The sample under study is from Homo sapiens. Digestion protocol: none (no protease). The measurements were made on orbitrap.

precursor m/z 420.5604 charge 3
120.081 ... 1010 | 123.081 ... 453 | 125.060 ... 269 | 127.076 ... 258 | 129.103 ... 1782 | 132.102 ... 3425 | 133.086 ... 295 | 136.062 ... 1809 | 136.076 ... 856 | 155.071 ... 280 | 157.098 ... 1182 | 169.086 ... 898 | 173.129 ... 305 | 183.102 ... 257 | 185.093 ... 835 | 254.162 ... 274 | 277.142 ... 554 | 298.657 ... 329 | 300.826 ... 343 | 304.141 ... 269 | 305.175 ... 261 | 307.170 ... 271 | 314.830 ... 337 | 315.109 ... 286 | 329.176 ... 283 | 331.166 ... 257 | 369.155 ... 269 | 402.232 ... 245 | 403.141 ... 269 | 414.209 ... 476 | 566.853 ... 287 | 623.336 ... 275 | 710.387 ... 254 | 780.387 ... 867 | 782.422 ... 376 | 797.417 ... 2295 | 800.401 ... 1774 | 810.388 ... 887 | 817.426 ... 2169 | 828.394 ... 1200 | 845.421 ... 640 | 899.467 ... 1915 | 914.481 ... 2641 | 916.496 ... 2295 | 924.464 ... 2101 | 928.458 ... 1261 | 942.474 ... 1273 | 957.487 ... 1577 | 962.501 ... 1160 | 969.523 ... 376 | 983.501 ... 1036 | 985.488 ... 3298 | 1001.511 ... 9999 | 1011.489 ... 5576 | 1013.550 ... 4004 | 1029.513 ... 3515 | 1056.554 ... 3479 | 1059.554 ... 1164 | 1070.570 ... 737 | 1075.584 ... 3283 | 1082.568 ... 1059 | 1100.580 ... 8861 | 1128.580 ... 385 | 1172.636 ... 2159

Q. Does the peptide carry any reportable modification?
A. No, there is none to report.

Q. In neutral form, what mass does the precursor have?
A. Taking the proton mass 1.00728 off the m/z and then multiplying by 3 gives 1258.659 Da.

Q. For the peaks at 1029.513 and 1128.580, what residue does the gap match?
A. The interval measures 99.067 and matches valine (V), residue mass 99.068.

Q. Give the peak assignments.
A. 132.102 -> y1, 136.076 -> imm Y, 157.098 -> a2, 185.093 -> b2, 304.141 -> b3-H2O, 710.387 -> int PHRYR, 780.387 -> b6-NH3, 782.422 -> y6, 797.417 -> b6, 928.458 -> b7, 1001.511 -> a8, 1011.489 -> b8-H2O, 1029.513 -> b8, 1075.584 -> y8, 1100.580 -> a9, 1128.580 -> b9, 1172.636 -> y9

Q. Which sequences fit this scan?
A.
  SPHRYRMTVL | almost certain

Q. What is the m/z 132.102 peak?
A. m/z 132.102: y1, the last residue (L), charge 1+.